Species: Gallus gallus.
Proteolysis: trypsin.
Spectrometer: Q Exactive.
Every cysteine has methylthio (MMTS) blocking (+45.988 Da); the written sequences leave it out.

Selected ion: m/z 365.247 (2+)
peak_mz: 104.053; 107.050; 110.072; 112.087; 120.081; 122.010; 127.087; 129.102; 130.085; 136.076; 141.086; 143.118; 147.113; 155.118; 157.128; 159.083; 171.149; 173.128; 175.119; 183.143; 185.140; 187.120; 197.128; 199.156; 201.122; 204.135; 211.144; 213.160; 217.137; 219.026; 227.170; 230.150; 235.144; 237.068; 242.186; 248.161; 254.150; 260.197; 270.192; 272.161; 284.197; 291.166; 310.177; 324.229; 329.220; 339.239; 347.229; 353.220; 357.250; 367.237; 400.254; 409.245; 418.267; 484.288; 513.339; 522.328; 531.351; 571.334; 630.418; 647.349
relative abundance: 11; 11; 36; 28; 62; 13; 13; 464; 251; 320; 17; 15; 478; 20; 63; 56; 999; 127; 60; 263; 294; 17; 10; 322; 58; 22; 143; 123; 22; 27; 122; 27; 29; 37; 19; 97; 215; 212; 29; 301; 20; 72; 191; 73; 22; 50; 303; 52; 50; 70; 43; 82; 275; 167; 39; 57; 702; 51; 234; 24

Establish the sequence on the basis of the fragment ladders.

For the precursor at m/z 365.247 in charge state 2+, the neutral mass is 728.479 Da.

y ions read from the C-terminal end; the starting point is water plus a proton (19.018):
y1 147.113: +128.095 = K
y2 260.197: +113.084 = L/I
y3 347.229: +87.032 = S
y4 418.267: +71.038 = A
y5 531.351: +113.084 = L/I
y6 630.418: +99.067 = V
What is left from the last y ion to MH+: 99.07 = V

The matched sequence, VVLASLK, has a theoretical mass of 728.480 Da. Caveat: nothing in these steps tells L from I.

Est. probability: 0.99
What each peak is: 171.149 = a_2; 531.351 = y_5; 147.113 = y_1; 129.102 = y_1-18; 347.229 = y_3; 272.161 = internal LAS; 418.267 = y_4; 130.085 = y_1-17; 630.418 = y_6; 254.150 = internal LAS-18; 260.197 = y_2; 213.160 = internal VL; 201.122 = y_4-17^2; 400.254 = y_4-18; 513.339 = y_5-18; 329.220 = y_3-18; 284.197 = internal VLA; 242.186 = y_2-18